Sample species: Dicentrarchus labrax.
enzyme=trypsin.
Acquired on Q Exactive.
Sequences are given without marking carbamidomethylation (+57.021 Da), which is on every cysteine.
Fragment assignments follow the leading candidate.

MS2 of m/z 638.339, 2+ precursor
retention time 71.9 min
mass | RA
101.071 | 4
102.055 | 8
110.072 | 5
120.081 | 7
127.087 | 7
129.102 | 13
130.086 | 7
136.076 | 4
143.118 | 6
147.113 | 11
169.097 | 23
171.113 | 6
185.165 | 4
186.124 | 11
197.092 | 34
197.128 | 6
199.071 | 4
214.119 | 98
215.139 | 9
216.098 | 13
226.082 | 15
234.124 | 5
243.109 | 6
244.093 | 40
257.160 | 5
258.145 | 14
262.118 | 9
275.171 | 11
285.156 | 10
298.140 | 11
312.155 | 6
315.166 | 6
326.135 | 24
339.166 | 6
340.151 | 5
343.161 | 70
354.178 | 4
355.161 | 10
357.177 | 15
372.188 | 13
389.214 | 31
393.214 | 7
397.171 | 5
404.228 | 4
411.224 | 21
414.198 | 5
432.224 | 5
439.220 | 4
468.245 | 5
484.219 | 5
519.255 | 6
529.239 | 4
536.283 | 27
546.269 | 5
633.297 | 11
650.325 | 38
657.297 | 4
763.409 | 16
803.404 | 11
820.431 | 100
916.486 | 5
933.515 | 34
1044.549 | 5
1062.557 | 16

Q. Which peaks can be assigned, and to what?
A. 147.113 y1, 275.171 y2, 389.214 y3, 536.283 y4, 650.325 y5, 763.409 y6, 820.431 y7, 933.515 y8, 1062.557 y9, 214.119 b2, 343.161 b3, 129.102 y1-H2O, 130.086 y1-NH3, 257.160 y2-H2O, 258.145 y2-NH3, 372.188 y3-NH3, 519.255 y4-NH3, 633.297 y5-NH3, 803.404 y7-NH3, 916.486 y8-NH3, 1044.549 y9-H2O, 197.092 b2-NH3, 326.135 b3-NH3, 439.220 b4-NH3, 186.124 a2, 315.166 a3, 143.118 int LG-CO, 171.113 int LG, 216.098 int NE-CO, 226.082 int NE-H2O, 234.124 int NF-CO, 243.109 int NQ, 244.093 int NE, 262.118 int NF, 285.156 int GLN, 339.166 int NEL-H2O, 357.177 int NEL, 414.198 int NELG, 432.224 int GLNF, 101.071 imm Q, 102.055 imm E, 120.081 imm F

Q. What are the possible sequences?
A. VNELGLNFNQK, 99%